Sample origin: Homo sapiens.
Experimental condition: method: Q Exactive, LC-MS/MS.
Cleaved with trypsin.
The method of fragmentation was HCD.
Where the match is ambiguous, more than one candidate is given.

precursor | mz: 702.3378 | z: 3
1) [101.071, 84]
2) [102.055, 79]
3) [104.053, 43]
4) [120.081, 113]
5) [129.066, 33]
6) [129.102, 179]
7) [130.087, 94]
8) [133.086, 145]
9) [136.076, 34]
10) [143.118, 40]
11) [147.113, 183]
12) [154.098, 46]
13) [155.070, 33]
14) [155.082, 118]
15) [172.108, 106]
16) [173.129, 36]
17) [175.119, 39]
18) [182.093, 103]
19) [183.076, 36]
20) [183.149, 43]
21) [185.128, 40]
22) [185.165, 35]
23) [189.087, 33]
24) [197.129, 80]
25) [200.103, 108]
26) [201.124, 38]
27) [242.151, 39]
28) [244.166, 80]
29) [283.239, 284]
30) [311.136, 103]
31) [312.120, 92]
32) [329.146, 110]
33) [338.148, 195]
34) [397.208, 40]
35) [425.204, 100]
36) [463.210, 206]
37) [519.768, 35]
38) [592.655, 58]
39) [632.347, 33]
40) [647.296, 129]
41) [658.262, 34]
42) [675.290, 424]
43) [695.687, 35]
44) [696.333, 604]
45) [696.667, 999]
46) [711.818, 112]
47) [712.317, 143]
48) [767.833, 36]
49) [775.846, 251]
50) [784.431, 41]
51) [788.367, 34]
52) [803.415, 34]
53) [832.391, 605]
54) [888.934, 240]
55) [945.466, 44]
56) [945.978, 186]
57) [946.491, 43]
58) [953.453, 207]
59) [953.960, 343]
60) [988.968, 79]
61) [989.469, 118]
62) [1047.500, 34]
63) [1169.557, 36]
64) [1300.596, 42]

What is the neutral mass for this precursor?
By the relation M = (m/z − 1.00728) × 3, M is 2103.992 Da.

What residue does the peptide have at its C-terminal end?
Arginine, written R.

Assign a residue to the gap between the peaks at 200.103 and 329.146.
Peak-to-peak difference 129.043; matches glutamate (E), residue mass 129.043.

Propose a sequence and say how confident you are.
1) QAEILQESRMMIPDC(+57.02)QR (0.99)

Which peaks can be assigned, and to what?
696.667 parent-NH3^3+ | 832.391 y13^2+ | 696.333 parent-H2O^3+ | 675.290 y5 | 953.960 y15^2+ 13C | 775.846 y12^2+ | 888.934 y14^2+ | 953.453 y15^2+ | 463.210 y3 | 338.148 y5^2+ | 712.317 y11^2+ 13C | 647.296 y10^2+ | 989.469 y16^2+ 13C | 711.818 y11^2+ | 329.146 b3 | 200.103 b2 | 172.108 a2 | 311.136 b3-H2O | 182.093 b2-H2O | 425.204 b4-NH3 | 312.120 b3-NH3 | 101.071 a1 | 988.968 y16^2+ | 102.055 Imm-E | 104.053 Imm-M | 1300.596 b11-NH3 | 242.151 internal LQ | 175.119 y1 | 183.076 b2-NH3 | 1169.557 b10-NH3 | 519.768 b9-NH3^2+ | 788.367 y6 | 658.262 y5-NH3

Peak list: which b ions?
b2 and b3.

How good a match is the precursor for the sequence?
Computed m/z 702.3361, giving +2.5 ppm error.

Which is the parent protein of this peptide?
Tubulin-specific chaperone A (TBCA, O75347), residues 53 to 69.